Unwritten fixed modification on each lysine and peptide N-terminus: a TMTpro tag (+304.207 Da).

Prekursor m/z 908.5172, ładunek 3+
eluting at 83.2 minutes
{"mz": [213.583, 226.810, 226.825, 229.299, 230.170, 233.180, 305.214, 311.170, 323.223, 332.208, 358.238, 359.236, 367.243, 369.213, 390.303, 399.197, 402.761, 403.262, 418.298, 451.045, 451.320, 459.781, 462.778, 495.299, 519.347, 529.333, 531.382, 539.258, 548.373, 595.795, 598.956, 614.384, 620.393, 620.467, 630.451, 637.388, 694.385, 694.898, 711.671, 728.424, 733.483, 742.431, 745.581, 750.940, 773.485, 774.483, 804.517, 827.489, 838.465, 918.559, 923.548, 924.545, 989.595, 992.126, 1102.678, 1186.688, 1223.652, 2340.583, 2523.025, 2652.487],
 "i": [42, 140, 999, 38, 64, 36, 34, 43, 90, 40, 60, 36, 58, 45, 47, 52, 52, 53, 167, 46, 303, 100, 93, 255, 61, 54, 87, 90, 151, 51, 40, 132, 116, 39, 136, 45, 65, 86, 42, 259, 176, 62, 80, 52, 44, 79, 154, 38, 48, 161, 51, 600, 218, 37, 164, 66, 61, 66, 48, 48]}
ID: LTTIANALGNNINGQPVNYK
Reliability: 0.99
Calculated monoisotopic mass: 2722.5263 Da | Mass error: +1.3 ppm | Intensity explained: 43% | Bond coverage: 13 of 19 | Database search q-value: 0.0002 | Residues the ladder does not order: G9-Q15
What each peak is: 305.214 [cleaved tag], 311.170 [int PVN], 390.303 [a1], 399.197 [int LGNN], 418.298 [b1], 451.320 [y1], 462.778 [y5++], 519.347 [b2], 614.384 [y2], 620.393 [b3], 728.424 [y3], 733.483 [b4], 804.517 [b5], 827.489 [y4], 918.559 [b6], 924.545 [y5], 989.595 [b7], 1102.678 [b8]

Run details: The protease used was trypsin. Instrument = Orbitrap Fusion Lumos.